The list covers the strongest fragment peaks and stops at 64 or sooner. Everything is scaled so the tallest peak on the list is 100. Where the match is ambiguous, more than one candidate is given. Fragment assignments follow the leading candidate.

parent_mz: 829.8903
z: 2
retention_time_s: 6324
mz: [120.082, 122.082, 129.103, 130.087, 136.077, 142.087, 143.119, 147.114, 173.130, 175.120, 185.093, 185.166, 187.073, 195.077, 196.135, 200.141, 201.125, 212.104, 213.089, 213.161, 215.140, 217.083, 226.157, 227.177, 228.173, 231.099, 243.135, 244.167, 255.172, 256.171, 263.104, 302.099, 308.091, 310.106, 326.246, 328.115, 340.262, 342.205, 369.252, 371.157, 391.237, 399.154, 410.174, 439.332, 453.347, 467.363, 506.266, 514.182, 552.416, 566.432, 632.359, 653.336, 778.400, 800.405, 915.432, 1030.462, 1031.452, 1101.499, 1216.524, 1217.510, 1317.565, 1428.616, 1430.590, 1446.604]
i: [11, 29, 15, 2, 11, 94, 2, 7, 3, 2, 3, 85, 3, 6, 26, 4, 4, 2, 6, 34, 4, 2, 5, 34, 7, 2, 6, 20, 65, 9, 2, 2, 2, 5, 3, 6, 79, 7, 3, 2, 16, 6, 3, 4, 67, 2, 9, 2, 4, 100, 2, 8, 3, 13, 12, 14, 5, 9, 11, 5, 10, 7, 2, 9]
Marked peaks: 120.082 [imm(F)]; 129.103 [y1-H2O]; 130.087 [y1-NH3]; 147.114 [y1]; 185.166 [a2]; 213.161 [b2]; 226.157 [y2-H2O]; 244.167 [y2]; 302.099 [internal DAD]; 342.205 [b3]; 391.237 [y3]; 410.174 [internal DFF]; 506.266 [y4]; 653.336 [y5]; 800.405 [y6]; 915.432 [y7]; 1030.462 [y8]; 1101.499 [y9]; 1216.524 [y10]; 1317.565 [y11]; 1428.616 [y12-H2O]
Call: VIETDADDFFDFPK (almost certain)
Error: +9.0 ppm
Intensity explained: 32%
Bond coverage: 12 of 13
Protein match: Heat shock protein, putative (IscW_ISCW023475, B7QJZ5)
Protein positions: 20-33
Protein's organism: Ixodes scapularis
Neutral mass: 1657.766 Da
Stretches of unproven order: V1-I2

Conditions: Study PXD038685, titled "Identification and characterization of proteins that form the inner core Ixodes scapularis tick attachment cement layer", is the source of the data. The study's record names Ixodes scapularis and Oryctolagus cuniculus. The study identifies proteins forming the inner core layer of Ixodes scapularis attachment cement, aiming to find targets whose disruption would prevent tick feeding. Cement was isolated by laser-capture microdissection from cryosections of rabbit skin biopsies at sites where adult female ticks had been attached for 6 h or 24 h, and proteins were identified by LC-MS/MS, with unfed tick mouthparts used for comparison. Recorded for this sample: extract: urea protein extract, trypsin digest. The enzyme used for digestion was trypsin. For these measurements the instrument was Q Exactive HF.